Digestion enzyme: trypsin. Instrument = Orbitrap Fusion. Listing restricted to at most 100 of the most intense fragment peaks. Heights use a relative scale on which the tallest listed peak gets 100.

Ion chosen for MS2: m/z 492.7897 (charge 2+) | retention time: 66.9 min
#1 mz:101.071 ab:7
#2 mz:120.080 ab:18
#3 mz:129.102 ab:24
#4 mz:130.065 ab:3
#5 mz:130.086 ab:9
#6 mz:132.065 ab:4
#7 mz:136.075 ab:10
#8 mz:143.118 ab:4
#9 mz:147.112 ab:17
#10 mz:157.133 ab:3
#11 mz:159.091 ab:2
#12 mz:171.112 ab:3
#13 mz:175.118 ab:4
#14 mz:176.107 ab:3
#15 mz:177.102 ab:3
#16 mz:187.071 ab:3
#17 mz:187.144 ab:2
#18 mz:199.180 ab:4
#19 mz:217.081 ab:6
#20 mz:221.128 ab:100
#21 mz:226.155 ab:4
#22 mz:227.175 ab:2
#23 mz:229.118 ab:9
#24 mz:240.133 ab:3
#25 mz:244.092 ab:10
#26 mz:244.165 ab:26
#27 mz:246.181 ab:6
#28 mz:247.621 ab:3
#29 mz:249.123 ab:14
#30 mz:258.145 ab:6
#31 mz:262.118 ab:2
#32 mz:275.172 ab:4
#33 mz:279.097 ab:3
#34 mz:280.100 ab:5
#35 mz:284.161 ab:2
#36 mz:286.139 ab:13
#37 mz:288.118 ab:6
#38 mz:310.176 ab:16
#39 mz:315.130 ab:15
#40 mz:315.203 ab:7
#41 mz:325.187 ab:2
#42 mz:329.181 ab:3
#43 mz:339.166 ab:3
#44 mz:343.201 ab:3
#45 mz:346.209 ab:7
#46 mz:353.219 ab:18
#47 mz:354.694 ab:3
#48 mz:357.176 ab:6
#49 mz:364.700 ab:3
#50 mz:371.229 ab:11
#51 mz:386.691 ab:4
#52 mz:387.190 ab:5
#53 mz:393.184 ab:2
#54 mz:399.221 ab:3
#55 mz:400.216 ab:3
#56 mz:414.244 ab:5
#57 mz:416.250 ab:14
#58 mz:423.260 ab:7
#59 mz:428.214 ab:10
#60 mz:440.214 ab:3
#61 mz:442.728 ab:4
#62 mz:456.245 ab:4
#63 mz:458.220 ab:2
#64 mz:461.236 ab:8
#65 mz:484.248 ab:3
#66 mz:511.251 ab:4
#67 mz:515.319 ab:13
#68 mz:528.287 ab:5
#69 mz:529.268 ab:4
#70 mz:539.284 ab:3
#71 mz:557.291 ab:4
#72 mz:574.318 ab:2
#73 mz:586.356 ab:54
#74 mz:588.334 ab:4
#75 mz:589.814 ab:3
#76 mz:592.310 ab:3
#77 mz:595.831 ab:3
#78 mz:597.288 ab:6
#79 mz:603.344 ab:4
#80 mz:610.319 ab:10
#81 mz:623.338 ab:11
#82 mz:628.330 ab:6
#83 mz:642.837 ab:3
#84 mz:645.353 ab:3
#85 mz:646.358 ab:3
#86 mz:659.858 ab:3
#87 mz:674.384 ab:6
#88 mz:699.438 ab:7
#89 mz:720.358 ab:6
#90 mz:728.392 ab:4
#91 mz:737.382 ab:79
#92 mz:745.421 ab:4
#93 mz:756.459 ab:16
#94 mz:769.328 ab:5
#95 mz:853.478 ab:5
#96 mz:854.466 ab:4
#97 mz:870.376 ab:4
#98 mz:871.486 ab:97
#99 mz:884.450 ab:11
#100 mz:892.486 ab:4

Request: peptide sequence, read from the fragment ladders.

With a charge of 2+, the precursor at m/z 492.7897 amounts to 983.565 Da as a neutral molecule.

For the y series, read from the C-terminus and start from water plus a proton (19.018):
y1 147.112: +128.094 = K
y2 244.165: +97.053 = P
y3 315.203: +71.038 = A
y4 416.250: +101.047 = T
y5 515.319: +99.069 = V
y6 586.356: +71.037 = A
y7 699.438: +113.082 = L/I
y8 756.459: +57.021 = G
y9 871.486: +115.027 = possibly D
Intact peptide (MH+) less the final y ion: 113.09 = L/I

Series: b; read from: N-terminus; start: a proton (1.007):
b2 229.118: +228.111 = possibly D + L/I, or E + V, or M + P (order not shown)
b3 286.139: +57.021 = G
b4 399.221: +113.082 = L/I

Partial sequence: L{115.027}GLAVTAPK. Mass does not tell L from I, so L stands for either.

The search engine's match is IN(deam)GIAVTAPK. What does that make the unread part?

115.027 Da is N(deam), whose residues add up to 115.027.
Its calculated mass is 983.565 Da, and the precursor gives 983.565.

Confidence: 99%
Annotated peaks:
871.49: y9
586.36: y6
244.17: y2
129.10: y1-H2O
147.11: y1
756.46: y8
416.25: y4
515.32: y5
286.14: b3
371.23: a4
229.12: b2
130.09: y1-NH3
315.20: y3
699.44: y7
258.15: a3
357.18: int. N(deam)GIA
853.48: y9-H2O
854.47: y9-NH3
226.16: y2-H2O
399.22: b4